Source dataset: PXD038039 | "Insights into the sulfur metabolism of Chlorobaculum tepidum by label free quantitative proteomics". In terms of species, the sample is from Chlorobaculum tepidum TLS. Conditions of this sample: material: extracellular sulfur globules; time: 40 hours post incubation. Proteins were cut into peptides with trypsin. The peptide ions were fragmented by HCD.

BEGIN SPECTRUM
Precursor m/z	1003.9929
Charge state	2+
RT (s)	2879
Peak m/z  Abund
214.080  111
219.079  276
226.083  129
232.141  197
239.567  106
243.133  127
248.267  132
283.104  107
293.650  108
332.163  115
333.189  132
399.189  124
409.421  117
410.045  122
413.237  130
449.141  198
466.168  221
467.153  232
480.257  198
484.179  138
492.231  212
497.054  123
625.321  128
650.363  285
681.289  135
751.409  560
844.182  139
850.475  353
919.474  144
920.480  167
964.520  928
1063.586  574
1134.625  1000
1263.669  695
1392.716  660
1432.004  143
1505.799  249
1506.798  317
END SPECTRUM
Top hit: ENGGGSLEEAVNVTGLFTGR (99%)
Mods: none
Elemental formula: C84H135N25O32
Monoisotopic mass: 2005.9705 Da
Share of listed intensity explained: 68%
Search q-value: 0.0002
Observed mass: 2005.971 Da
Stretches of unproven order: E1-S6, G15-L16, G19-R20
Ion assignments:
* 226.083 = b2-18
* 232.141 = y2
* 243.133 = int. LE
* 283.104 = b3-18
* 333.189 = y3
* 480.257 = y4
* 484.179 = b6-18
* 650.363 = y6
* 751.409 = y7
* 850.475 = y8
* 964.520 = y9
* 1063.586 = y10
* 1134.625 = y11
* 1263.669 = y12
* 1392.716 = y13
* 1505.799 = y14
* 1506.798 = y14 isotope